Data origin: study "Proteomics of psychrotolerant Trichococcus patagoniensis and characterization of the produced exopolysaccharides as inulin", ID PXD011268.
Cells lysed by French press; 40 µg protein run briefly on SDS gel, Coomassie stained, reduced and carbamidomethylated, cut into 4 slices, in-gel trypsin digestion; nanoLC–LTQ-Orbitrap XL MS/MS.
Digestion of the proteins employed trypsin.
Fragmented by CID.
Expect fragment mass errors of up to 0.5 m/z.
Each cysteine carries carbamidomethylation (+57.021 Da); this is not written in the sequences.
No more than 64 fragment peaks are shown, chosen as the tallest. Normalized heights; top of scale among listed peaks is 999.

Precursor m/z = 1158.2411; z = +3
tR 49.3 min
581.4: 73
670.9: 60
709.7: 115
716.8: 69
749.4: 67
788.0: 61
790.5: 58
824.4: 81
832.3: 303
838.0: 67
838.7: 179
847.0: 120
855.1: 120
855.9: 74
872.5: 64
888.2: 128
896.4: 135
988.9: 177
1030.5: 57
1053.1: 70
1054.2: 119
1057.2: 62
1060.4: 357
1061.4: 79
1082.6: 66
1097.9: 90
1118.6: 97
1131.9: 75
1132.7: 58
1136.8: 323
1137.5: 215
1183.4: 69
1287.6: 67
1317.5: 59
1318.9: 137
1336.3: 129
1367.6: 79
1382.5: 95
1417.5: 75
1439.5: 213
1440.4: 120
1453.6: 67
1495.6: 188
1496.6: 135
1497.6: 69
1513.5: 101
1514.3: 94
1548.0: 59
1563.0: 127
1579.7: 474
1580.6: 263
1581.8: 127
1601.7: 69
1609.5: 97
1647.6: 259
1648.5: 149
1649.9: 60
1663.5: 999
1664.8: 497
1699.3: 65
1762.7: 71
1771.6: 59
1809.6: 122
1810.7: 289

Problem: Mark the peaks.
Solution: 888.2 is y8 | 1060.4 is y10 | 1336.3 is y12 | 1663.5 is y15 | 832.3 is y15 2+ | 1762.7 is y16 | 988.9 is y18 2+ | 1382.5 is y25 2+ | 1439.5 is y26 2+ | 1495.6 is y27 2+ | 1579.7 is y29 2+ | 1367.6 is b13 | 1609.5 is b15 | 1809.6 is b17 | 1513.5 is b28 2+ | 1563.0 is b29 2+ | 1649.9 is b31 2+ | 896.4 is b17-H2O 2+ | 847.0 is b16-H2O 2+ or y23 3+ | 1061.4 is y10 isotope

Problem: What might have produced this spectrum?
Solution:
* KADPAILEPMMAVEITVPDDYLGDVM(+15.99)GHVSSR, 0.99

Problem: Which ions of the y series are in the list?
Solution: y8, y10, y12, y15, y16, y18, y25, y26, y27 and y29.

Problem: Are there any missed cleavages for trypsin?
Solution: Missed cleavages: 1; C-terminal to K1.

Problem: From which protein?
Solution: Elongation factor G (fusA, A0A2T5IP98), residues 595 to 626.